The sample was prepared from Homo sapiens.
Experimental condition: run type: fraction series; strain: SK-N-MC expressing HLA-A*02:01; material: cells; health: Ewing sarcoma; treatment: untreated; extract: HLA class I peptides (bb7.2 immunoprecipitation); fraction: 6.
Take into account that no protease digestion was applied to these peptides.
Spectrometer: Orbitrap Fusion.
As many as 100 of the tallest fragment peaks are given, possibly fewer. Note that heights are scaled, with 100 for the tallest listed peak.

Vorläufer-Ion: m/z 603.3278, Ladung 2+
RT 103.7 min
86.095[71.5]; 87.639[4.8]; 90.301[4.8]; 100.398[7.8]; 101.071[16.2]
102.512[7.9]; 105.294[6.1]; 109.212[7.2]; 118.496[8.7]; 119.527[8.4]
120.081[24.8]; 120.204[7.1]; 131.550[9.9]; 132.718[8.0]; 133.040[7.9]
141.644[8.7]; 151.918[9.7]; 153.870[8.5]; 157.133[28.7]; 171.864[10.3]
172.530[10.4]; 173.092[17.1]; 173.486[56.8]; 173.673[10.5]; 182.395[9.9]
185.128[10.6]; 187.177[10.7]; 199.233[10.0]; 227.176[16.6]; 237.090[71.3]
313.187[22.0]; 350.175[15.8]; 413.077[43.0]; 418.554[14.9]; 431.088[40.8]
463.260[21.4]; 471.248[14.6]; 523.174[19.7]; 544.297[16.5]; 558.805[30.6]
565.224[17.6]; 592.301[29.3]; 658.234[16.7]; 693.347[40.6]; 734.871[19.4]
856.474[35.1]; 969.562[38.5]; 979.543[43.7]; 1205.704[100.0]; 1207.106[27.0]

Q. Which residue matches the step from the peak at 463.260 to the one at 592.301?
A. Between the peaks lies a gap of 129.041, matching glutamate (E), for which the residue mass is 129.043.

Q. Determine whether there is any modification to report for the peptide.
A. Yes, it has oxidation on M10.

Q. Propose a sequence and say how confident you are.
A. ALQSLTELLM(ox)A 99%

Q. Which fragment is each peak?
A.
imm(L/I)	86.095
imm(Q)	101.071
a(2)	157.133
y(2)-64	173.092
b(2)	185.128
y(2)	237.090
b(3)	313.187
y(3)	350.175
y(4)	463.260
y(5)	592.301
y(6)	693.347
b(8)	856.474
b(9)	969.562

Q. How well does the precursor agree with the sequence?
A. Theoretical m/z 603.3259; mass error +3.1 ppm.